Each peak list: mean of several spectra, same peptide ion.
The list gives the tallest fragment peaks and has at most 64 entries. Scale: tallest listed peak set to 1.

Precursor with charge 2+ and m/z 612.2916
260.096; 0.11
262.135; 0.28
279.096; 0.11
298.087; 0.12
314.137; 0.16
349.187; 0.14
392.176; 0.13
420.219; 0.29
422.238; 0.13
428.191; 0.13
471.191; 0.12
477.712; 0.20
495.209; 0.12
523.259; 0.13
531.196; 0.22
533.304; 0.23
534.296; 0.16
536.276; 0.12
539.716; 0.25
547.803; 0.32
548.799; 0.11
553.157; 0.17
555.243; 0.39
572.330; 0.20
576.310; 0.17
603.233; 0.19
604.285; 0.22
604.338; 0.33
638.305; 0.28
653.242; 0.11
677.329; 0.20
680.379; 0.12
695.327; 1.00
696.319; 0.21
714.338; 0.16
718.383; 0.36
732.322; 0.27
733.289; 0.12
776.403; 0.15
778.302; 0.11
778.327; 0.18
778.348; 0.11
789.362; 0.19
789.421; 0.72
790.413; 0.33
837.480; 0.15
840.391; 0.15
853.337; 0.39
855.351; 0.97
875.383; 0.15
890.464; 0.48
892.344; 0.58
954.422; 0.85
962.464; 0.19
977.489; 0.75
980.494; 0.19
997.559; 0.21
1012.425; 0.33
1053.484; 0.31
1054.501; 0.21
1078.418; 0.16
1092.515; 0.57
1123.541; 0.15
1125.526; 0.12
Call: MDSTANALAMAK [near certain, 99%]
Mods: none
Molecular formula: C49H86N14O18S2
Monoisotopic mass: 1222.5686 Da
Matched intensity: 26%
Order not shown by the fragments: M10-K12
Explained peaks: y10 = 977.489, y8 = 789.421, y11 = 1092.515, y9 = 890.464, y7 = 718.383, y8 isotope = 790.413, y6 = 604.338, y4 = 420.219, y5 = 533.304, b9 = 875.383, y3 = 349.187

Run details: The specimen is from Zea mays. For these spectra the fragmentation method was CID.